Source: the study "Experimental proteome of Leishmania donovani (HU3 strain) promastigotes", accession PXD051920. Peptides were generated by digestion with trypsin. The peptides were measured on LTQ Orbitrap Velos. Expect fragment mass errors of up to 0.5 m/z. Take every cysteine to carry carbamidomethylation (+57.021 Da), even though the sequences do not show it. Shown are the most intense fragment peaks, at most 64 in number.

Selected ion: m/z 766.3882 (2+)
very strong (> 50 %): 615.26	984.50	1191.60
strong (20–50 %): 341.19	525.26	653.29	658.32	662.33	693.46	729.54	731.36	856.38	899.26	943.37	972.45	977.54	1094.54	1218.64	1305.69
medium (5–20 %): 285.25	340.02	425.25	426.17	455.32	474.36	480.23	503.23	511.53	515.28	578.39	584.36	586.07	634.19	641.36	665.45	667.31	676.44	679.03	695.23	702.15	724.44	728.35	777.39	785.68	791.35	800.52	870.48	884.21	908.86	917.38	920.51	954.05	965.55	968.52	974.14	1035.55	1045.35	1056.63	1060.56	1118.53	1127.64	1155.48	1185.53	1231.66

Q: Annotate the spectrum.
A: 662.33 = y5, 791.35 = y6, 920.51 = y7, 1094.54 = y9, 1191.60 = y10, 1305.69 = y11, 341.19 = b3, 525.26 = b5, 870.48 = b8, 1056.63 = b9, 1155.48 = b10, 724.44 = b7-17

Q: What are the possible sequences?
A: {"LLNPSSEEWVDSR": "very likely"}

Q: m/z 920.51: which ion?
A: m/z 920.51 corresponds to y7, i.e. the last 7 residues (EEWVDSR), charge 1+.